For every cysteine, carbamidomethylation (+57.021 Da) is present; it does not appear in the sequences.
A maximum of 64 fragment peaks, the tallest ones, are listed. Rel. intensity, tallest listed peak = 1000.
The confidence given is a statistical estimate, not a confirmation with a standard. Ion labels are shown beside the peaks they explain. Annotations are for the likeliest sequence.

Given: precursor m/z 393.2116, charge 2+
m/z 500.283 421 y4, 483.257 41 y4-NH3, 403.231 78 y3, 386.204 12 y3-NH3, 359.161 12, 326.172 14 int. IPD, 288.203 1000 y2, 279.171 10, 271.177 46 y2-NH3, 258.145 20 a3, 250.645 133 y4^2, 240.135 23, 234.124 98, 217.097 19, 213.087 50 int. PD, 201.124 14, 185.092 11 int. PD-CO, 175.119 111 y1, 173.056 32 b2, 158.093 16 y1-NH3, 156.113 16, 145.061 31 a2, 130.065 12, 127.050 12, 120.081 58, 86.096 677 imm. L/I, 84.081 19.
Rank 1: DGIPDIR
Estimated confidence: 99%
Mods: none
Chemical formula: C33H56N10O12
Error: +0.9 ppm
Intensity explained: 90%
Bonds covered: 5 of 6
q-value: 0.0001
Order taken from the database: D1-G2

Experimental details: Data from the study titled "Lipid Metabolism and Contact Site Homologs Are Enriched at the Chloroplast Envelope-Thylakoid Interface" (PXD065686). Organism of origin: Lathyrus oleraceus. Conditions of this sample: material: chloroplast membrane fraction; extract: sucrose gradient membrane fraction, in-gel tryptic digest. Proteolytic enzyme: trypsin. Source instrument: Orbitrap Eclipse.